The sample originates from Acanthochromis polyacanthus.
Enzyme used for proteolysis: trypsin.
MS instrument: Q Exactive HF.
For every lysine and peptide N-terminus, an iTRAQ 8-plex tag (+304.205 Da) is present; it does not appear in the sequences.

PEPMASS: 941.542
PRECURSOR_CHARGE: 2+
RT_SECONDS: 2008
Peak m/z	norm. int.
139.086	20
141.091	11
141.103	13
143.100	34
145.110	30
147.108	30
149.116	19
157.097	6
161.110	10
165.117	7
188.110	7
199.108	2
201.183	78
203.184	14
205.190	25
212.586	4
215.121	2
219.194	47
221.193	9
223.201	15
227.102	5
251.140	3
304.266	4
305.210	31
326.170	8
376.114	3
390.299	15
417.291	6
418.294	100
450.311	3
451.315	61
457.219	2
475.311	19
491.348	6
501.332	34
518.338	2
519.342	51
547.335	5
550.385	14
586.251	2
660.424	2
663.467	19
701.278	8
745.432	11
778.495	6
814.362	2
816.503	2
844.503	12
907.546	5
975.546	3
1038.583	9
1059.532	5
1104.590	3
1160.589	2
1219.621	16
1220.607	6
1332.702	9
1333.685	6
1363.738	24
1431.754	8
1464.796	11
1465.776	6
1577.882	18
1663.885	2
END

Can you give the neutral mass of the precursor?
By the relation M = (m/z − 1.00728) × 2, M is 1881.069 Da.

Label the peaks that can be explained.
451.315 y1 | 550.385 y2 | 663.467 y3 | 778.495 y4 | 907.546 y5 | 1038.583 y6 | 1363.738 y9 | 1464.796 y10 | 418.294 b1 | 519.342 b2 | 745.432 b4 | 844.503 b5 | 975.546 b6 | 1104.590 b7 | 1219.621 b8 | 1332.702 b9 | 1431.754 b10 | 501.332 b2-18 | 390.299 a1 | 491.348 a2 | 199.108 internal TP | 227.102 internal PE | 326.170 internal PEV | 376.114 internal MED | 586.251 internal PEVME | 701.278 internal PEVMED | 305.210 intact tag

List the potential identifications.
LTPEVMEDLVK
Reliability: very high

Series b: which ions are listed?
b1, b2, b4, b5, b6, b7, b8, b9 and b10.

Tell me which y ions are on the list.
y1, y2, y3, y4, y5, y6, y9 and y10.

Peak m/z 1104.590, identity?
m/z 1104.590 is due to b7, that is, the first 7 residues (LTPEVME), charge 1+.

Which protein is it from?
Visinin-like protein 1 (A0A3Q1GUI0), residues 21 to 31 (shared; other genes: 3).